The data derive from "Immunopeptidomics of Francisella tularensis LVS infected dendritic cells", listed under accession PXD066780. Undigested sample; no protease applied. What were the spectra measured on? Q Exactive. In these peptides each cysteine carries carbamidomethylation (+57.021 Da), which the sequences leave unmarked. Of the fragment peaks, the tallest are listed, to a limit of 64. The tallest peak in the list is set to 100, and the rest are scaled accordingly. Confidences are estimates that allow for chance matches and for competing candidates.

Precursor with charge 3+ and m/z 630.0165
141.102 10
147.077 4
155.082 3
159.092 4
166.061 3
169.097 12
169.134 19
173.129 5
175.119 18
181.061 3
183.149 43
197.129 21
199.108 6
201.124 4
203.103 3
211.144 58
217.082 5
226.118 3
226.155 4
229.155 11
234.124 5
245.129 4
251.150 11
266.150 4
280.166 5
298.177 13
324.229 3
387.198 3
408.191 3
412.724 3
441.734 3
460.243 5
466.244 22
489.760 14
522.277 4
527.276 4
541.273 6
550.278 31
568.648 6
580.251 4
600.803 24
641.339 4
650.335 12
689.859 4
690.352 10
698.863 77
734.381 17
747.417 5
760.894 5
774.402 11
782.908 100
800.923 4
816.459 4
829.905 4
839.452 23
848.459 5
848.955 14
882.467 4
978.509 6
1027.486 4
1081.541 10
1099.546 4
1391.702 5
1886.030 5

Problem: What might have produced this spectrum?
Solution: LPLPAPVTPTPSSSRPDR
Confidence: 99%

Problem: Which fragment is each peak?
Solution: 141.102: internal PA-CO; 169.097: internal PA; 169.134: internal PV-CO; 173.129: internal VT-CO; 175.119: y1; 183.149: a2; 197.129: internal PV; 199.108: internal TP; 201.124: internal VT; 211.144: b2; 266.150: internal PAP; 280.166: internal PVT-H2O; 298.177: internal PVT; 324.229: b3; 387.198: y3; 522.277: y15(3+); 541.273: y10-H2O(2+); 550.278: y10(2+); 600.803: y11(2+); 650.335: y12(2+); 689.859: y13-H2O(2+); 690.352: y13-NH3(2+); 698.863: y13(2+); 734.381: y14(2+); 774.402: y15-NH3(2+); 782.908: y15(2+); 839.452: y16(2+); 848.459: b17-H2O(2+); 848.955: b17-NH3(2+); 1081.541: y10-H2O; 1099.546: y10